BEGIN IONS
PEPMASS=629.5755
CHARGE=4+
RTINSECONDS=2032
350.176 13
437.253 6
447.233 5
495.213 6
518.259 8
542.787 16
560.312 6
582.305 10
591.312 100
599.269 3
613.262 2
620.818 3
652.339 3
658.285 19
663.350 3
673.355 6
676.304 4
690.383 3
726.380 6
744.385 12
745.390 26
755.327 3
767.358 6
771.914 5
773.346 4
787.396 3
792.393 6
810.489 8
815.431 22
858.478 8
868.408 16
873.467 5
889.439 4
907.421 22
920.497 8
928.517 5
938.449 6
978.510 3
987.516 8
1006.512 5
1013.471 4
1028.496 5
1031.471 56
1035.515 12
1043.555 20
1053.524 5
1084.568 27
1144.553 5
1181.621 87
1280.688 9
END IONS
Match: DNPVSYPISYVVPPNKPEEDKK
Estimated confidence: 0.90
Close rivals: -
Elemental formula: C114H175N27O37
Precursor mass error: +3.4 ppm
Share of listed intensity explained: 54%
Measured neutral mass: 2514.273 Da
Order not fixed by the main ion series: D1-Y6, K16-K22
Peak identities:
873.467: y7
987.516: y8
1084.568: y9
542.787: y9++
1181.621: y10
591.312: y10++
1280.688: y11
690.383: y12++
771.914: y13++
815.431: y14++
920.497: y16++
773.346: b7
582.305: y10-H2O++
658.285: b6-H2O
437.253: int. PPNK
560.312: int. PISYV
599.269: int. PEEDK
663.350: int. PPNKPE

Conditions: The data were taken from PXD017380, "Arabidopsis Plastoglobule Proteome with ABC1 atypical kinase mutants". The sample was obtained from Arabidopsis thaliana. The sample: strain: Col-0; time: 2.5 weeks growth; medium: soil, 16 hour photoperiod. Enzymatic digestion was performed using trypsin. Instrument | Q Exactive.